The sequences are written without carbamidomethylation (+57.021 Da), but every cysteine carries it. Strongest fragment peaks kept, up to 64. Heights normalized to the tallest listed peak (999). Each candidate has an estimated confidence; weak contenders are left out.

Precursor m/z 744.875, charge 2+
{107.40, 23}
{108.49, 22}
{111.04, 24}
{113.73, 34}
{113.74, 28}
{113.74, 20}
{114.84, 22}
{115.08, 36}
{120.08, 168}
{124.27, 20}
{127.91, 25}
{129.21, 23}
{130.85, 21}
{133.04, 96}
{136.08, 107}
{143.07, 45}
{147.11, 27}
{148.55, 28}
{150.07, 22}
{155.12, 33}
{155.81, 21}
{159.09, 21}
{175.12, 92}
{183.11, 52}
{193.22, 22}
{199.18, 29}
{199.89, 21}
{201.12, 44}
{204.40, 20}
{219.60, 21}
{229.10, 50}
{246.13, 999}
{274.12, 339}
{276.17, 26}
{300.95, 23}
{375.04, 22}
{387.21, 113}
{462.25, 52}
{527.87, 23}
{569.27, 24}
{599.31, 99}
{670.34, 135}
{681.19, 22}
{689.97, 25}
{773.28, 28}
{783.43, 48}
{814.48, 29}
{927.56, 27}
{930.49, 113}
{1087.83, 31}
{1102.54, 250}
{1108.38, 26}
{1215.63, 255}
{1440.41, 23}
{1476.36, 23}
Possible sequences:
1) CLLGDFLAHWTR | 99%
Modified residues: only the fixed ones; Chemical formula: C68H101N19O17S; Monoisotopic mass: 1487.7344 Da; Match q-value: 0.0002; Residues the ladder does not order: C1-L2, G4-D5
Peak assignments: a(2) 246.13; b(2) 274.12; y(10) 1215.63; y(9) 1102.54; immonium F 120.08; y(5) 670.34; b(3) 387.21; y(7) 930.49; y(4) 599.31; a(1) 133.04; y(1) 175.12; y(3) 462.25; y(6) 783.43; y(2) 276.17; immonium W 159.09

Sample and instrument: Proteins were cut into peptides with trypsin. Analysis was carried out on Q Exactive.